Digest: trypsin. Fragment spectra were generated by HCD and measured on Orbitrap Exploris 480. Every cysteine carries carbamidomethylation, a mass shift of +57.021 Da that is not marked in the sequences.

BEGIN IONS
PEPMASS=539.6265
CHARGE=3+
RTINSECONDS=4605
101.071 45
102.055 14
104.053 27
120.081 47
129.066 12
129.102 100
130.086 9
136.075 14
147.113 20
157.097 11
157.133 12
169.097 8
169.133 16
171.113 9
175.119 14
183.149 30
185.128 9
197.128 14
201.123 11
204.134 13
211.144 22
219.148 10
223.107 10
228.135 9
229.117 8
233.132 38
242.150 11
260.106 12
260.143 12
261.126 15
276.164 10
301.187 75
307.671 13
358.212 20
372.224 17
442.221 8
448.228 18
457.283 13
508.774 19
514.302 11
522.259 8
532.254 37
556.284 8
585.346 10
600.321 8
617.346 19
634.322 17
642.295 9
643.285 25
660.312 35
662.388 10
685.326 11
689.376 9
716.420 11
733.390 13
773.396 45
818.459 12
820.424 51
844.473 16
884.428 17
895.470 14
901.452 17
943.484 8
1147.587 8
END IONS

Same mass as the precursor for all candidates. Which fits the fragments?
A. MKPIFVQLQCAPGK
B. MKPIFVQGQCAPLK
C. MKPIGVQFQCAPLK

It is A, MKPIFVQLQCAPGK.

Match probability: 0.99
Labelled peaks:
101.071	Q immonium
104.053	M immonium
120.081	F immonium
129.102	y1-H2O
130.086	y1-NH3
147.113	y1
204.134	y2
260.143	b2
301.187	y3
358.212	int PIF
372.224	y4
457.283	int PIFV
532.254	y5
600.321	b5-NH3
617.346	b5
643.285	y6-NH3
660.312	y6
716.420	b6
773.396	y7
844.473	b7
884.428	y8-NH3
901.452	y8
1147.587	y10